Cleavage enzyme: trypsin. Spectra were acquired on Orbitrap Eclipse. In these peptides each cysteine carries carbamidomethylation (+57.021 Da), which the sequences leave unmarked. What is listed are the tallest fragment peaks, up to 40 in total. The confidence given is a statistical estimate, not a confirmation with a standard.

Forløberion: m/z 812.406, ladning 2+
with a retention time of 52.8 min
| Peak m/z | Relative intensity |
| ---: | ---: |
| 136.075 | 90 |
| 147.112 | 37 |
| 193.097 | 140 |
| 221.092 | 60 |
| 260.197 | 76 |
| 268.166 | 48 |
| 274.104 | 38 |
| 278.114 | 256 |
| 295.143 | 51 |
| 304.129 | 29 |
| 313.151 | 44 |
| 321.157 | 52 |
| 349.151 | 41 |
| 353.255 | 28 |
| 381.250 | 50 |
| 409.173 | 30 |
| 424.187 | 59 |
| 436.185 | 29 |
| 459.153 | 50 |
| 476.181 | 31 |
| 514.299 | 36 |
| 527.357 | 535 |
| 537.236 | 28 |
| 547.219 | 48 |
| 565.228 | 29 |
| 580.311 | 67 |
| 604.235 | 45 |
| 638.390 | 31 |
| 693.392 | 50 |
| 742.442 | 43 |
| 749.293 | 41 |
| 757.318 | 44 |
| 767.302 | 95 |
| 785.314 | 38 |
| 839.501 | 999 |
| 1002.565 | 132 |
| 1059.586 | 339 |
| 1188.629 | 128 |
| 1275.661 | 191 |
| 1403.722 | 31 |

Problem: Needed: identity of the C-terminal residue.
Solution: K, that is, lysine.

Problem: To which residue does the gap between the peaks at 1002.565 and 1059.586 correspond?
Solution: Here the gap is 57.021, a match for glycine (G) with its residue mass of 57.021.

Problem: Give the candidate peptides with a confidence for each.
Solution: GYGASEGYPSQPGIIK 99%

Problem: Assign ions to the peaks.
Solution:
m/z 136.075: imm. Y
m/z 147.112: y1
m/z 193.097: a2
m/z 221.092: b2
m/z 260.197: y2
m/z 268.166: int(PGI)
m/z 274.104: int(SEG)
m/z 278.114: b3
m/z 295.143: int(PSQ-H2O)
m/z 313.151: int(PSQ)
m/z 321.157: a4
m/z 349.151: b4
m/z 381.250: int(PGII)
m/z 436.185: b5
m/z 527.357: y5
m/z 537.236: a6
m/z 547.219: b6-H2O
m/z 565.228: b6
m/z 580.311: int(PSQPGI)
m/z 604.235: b7-H2O
m/z 638.390: y6-NH3
m/z 742.442: y7
m/z 757.318: a8
m/z 767.302: b8-H2O
m/z 785.314: b8
m/z 839.501: y8
m/z 1002.565: y9
m/z 1059.586: y10
m/z 1188.629: y11
m/z 1275.661: y12
m/z 1403.722: y14

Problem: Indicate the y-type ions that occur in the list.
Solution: y1, y2, y5, y7, y8, y9, y10, y11, y12 and y14.

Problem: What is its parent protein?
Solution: Alpha/beta hydrolase domain-containing protein wav2 (KIW84_040619, A0A9D4XAI6, Pisum sativum), residues 118 to 133.

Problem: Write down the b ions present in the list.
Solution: b2, b3, b4, b5, b6 and b8.

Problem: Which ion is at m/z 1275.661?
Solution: Identity of m/z 1275.661: y12 - the last 12 residues (SEGYPSQPGIIK), charge 1+.